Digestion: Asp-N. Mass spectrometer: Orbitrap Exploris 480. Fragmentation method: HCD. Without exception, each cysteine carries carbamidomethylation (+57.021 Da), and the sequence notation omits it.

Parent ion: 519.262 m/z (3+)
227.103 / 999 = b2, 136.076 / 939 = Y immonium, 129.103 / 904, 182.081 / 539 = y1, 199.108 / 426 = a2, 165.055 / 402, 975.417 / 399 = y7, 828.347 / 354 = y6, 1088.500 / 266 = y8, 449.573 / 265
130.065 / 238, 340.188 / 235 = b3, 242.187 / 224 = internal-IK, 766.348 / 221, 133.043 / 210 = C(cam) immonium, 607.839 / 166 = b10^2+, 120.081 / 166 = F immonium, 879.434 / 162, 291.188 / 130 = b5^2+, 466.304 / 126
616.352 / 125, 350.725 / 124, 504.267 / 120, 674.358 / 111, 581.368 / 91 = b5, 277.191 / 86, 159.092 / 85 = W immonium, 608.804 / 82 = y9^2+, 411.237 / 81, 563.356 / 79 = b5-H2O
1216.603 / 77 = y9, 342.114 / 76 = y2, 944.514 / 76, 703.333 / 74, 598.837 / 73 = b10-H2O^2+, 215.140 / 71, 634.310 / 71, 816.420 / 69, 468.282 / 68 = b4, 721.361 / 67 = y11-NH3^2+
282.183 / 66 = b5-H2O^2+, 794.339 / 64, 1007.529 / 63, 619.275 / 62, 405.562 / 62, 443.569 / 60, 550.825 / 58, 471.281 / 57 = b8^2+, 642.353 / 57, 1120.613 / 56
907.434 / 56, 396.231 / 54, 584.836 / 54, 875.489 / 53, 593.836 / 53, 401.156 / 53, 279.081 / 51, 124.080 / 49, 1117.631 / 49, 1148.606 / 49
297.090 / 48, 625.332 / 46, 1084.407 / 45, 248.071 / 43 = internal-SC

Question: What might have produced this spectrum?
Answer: PEIKLFGRWSCY [0.99]

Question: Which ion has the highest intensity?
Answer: The signal at m/z 227.103 corresponds to b2, namely the first 2 residues (PE), charge 1+.

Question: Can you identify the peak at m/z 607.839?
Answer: The peak at m/z 607.839 belongs to b10^2+, i.e. the first 10 residues (PEIKLFGRWS), charge 2+.

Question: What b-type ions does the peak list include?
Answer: b2, b3, b4, b5, b8 and b10.

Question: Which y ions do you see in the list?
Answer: y1, y2, y6, y7, y8 and y9.